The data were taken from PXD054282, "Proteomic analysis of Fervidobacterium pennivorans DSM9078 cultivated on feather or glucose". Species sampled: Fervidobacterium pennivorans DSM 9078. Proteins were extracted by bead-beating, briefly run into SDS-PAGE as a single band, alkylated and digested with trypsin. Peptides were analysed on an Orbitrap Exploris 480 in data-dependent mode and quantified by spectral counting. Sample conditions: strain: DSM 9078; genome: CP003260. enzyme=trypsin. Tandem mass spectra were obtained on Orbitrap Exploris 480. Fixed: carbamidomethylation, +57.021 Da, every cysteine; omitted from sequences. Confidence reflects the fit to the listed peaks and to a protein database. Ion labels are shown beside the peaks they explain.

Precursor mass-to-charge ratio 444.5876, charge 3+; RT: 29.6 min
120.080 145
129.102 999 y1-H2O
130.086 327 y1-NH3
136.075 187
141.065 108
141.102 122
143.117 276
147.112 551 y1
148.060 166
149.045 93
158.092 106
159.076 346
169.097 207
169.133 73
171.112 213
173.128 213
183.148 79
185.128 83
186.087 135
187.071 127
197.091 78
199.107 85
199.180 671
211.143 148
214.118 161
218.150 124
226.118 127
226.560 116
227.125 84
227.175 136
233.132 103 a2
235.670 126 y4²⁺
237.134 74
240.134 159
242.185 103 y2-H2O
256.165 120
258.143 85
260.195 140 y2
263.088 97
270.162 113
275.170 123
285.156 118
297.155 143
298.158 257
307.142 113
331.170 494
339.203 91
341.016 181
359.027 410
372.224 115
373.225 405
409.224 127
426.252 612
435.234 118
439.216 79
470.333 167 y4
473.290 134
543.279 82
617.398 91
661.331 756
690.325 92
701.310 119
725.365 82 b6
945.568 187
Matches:
1. M[Oxidation]LHVVEHPLIK (90%)
Mods: oxidation on M1
Elemental formula: C61H102N16O15S
Calculated mass: 1330.7431 Da
Mass error: -1.6 ppm
Cleavages seen: 4 of 10
Source protein: Uracil phosphoribosyltransferase (upp, H9UBJ5)
Location: 1-11